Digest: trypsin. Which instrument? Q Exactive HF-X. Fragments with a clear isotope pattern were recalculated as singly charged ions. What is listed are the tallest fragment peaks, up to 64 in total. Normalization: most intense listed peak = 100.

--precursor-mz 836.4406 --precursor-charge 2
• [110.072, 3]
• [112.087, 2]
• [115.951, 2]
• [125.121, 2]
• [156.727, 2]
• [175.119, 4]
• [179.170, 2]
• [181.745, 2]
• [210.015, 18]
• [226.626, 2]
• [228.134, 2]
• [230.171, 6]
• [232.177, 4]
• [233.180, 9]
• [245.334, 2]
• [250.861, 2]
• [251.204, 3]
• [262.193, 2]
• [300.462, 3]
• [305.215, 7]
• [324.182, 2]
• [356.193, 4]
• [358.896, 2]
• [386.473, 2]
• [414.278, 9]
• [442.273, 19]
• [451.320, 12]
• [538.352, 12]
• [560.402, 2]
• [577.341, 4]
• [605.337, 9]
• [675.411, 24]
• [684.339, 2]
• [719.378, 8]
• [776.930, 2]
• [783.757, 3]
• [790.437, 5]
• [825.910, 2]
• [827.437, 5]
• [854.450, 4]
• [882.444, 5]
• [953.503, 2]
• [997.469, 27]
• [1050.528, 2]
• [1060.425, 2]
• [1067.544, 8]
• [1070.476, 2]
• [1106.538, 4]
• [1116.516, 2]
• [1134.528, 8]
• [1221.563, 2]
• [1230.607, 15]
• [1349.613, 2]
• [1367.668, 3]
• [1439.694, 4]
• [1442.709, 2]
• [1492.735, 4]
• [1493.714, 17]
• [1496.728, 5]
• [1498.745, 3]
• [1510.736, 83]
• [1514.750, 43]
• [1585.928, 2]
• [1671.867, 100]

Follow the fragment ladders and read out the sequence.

A neutral mass of 1670.867 Da follows from the precursor at m/z 836.4406 with charge 2+.

y ladder, read from the C-terminal end, beginning with water plus a proton (19.018):
y1 451.320: +432.302 = K(+304.21)
y2 538.352: +87.032 = S
y3 675.411: +137.059 = H
y4 790.437: +115.026 = D
y5 953.503: +163.066 = Y
y6 1067.544: +114.041 = N
y7 1230.607: +163.063 = Y
Interval from the last y ion to the full peptide (MH+): 441.27 = H with the terminal +304.21

b ions in order from the N-terminus, measured from a proton (1.007):
b1 442.273: +441.266 = H with the terminal +304.21
b2 605.337: +163.064 = Y
b3 719.378: +114.041 = N
b4 882.444: +163.066 = Y
b5 997.469: +115.025 = D
b6 1134.528: +137.059 = H
b7 1221.563: +87.035 = S
Difference between MH+ less water and the last b ion: 432.30 = K(+304.21)

The sequence assigned to this spectrum is [TMTpro]-HYNYDHSK[TMTpro], and its computed mass is 1670.866 Da.

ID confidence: secure
Labelled peaks:
Imm-H	110.072
cleaved tag	305.215
a1	414.278
b1	442.273
y1	451.320
y2	538.352
a2	577.341
b2	605.337
y3	675.411
b3	719.378
y4	790.437
precursor-H2O++	827.437
a4	854.450
b4	882.444
y5	953.503
b5	997.469
y6	1067.544
a6	1106.538
b6-H2O	1116.516
b6	1134.528
b7	1221.563
y7	1230.607
precursor	1671.867